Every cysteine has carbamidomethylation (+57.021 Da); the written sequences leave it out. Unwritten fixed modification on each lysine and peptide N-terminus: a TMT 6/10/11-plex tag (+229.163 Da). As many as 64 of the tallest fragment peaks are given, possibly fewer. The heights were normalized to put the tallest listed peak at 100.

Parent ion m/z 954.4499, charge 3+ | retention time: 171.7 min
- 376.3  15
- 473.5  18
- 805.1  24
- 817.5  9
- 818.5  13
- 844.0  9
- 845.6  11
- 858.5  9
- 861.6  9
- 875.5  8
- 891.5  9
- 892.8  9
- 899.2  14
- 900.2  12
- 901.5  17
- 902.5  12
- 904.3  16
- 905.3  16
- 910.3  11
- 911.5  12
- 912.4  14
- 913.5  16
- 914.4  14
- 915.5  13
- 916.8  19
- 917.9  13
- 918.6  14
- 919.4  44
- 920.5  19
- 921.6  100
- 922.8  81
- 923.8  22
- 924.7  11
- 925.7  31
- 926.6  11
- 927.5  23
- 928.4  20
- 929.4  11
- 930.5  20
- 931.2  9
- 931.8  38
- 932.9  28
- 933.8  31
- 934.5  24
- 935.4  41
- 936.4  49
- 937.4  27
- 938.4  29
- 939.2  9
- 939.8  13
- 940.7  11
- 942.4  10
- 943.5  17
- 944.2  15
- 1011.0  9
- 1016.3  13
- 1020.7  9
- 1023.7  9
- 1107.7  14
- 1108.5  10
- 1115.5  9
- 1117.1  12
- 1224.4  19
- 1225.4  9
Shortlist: unidentified
Neutral mass: 2860.328 Da

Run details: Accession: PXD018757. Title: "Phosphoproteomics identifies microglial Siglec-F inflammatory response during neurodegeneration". Sample source (organism): Mus musculus. Conditions of this sample: method: TMT labelled, phosphopeptide enrichment, LC-MS/MS. Digestion protease: trypsin. Fragmentation = CID. The fragment scans are low resolution (about ±0.5 m/z).